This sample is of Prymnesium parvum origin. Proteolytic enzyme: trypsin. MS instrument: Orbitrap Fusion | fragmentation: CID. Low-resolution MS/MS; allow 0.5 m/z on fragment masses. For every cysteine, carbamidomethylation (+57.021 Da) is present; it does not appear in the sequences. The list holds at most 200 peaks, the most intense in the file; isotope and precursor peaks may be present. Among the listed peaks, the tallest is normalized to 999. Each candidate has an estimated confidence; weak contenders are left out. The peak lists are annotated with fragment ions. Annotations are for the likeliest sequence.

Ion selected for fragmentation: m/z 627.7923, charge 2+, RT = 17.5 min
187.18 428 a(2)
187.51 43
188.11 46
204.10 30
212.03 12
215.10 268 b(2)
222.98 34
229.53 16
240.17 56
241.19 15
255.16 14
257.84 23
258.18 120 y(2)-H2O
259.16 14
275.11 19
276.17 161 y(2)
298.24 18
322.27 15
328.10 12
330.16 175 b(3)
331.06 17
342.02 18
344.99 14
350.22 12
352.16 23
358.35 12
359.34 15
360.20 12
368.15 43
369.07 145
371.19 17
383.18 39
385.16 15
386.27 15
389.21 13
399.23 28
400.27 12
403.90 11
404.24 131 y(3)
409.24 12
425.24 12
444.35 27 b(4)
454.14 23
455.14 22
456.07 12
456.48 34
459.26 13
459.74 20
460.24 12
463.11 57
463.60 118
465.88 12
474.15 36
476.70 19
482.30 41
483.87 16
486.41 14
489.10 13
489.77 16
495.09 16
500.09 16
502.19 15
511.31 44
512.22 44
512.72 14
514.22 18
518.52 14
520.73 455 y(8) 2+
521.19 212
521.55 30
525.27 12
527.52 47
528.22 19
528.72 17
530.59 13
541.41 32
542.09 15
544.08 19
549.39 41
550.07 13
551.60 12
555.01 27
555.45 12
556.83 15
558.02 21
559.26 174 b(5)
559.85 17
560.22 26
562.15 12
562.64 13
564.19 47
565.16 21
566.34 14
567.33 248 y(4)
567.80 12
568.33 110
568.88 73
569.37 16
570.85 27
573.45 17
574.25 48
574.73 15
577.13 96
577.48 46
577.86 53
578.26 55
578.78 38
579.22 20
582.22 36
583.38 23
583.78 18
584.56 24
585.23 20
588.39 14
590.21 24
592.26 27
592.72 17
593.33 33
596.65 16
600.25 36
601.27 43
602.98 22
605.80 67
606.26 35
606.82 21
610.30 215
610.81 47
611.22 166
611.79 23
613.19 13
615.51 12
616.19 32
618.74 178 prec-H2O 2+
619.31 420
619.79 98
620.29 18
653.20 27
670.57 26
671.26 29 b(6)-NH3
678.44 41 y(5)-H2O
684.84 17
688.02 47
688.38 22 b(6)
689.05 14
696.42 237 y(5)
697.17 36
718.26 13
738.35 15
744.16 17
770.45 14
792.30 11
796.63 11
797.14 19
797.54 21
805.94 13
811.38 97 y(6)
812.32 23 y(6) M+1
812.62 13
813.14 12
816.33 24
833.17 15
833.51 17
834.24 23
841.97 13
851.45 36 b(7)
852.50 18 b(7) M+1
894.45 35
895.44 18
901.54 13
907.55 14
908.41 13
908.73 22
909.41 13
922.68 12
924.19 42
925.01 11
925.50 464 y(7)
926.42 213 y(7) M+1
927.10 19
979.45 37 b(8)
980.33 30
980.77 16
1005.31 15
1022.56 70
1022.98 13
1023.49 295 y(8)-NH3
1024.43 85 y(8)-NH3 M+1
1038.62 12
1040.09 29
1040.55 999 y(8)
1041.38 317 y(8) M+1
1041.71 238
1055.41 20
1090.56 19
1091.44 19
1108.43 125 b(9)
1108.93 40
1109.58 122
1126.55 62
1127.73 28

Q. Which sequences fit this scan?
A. TLDNDEYKEK - firm

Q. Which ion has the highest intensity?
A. The ion y(8) gives the peak at m/z 1040.55; it corresponds to the last 8 residues (DNDEYKEK), charge 1+.